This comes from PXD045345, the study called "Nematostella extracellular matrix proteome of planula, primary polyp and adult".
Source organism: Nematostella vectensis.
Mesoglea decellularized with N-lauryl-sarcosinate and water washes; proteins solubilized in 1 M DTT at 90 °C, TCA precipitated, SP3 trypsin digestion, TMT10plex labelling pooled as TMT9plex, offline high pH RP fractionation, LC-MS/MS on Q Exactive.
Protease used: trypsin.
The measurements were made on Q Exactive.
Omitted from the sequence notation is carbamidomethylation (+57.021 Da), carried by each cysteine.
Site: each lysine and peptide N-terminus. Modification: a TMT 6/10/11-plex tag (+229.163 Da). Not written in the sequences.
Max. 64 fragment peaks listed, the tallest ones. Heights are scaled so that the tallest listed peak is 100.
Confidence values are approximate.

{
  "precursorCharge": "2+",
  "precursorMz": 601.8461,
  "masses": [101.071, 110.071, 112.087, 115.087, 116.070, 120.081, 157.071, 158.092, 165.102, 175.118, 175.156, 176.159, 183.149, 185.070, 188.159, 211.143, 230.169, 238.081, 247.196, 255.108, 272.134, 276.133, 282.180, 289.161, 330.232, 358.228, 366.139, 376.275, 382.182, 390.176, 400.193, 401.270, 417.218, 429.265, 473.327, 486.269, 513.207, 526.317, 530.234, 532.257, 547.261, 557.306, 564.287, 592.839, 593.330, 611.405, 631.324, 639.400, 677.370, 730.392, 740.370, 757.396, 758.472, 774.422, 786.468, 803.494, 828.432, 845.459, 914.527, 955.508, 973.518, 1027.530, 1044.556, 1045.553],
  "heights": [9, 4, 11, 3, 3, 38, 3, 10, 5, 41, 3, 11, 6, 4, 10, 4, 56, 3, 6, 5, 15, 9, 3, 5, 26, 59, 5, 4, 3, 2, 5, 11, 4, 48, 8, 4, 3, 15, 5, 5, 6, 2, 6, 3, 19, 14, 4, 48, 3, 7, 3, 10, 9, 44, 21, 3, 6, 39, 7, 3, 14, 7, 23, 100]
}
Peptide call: QAPIFQNR (confidence 99%)
Monoisotopic mass: 1201.6770 Da; Precursor mass error: +0.5 ppm; Explained intensity: 70%; Cleavages seen: 7 of 7; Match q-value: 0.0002; Organism: Nematostella vectensis; Order not fixed by the main ion series: none
Peak labels:
Q immonium 101.07
R-17 immonium 112.09
F immonium 120.08
y1-17 158.09
y1 175.12
internal-PI-28 183.15
internal-PI 211.14
tag ion 230.17
y2-17 272.13
internal-FQ 276.13
internal-API 282.18
y2 289.16
a1 330.23
b1 358.23
internal-FQN 390.18
y3-17 400.19
a2 401.27
y3 417.22
b2 429.27
internal-PIFQ 486.27
b3 526.32
y4-17 547.26
y4 564.29
precursor-18^2 592.84
precursor-17^2 593.33
a4 611.41
b4 639.40
y5 677.37
y6-17 757.40
a5 758.47
y6 774.42
b5 786.47
y7-17 828.43
y7 845.46
b6 914.53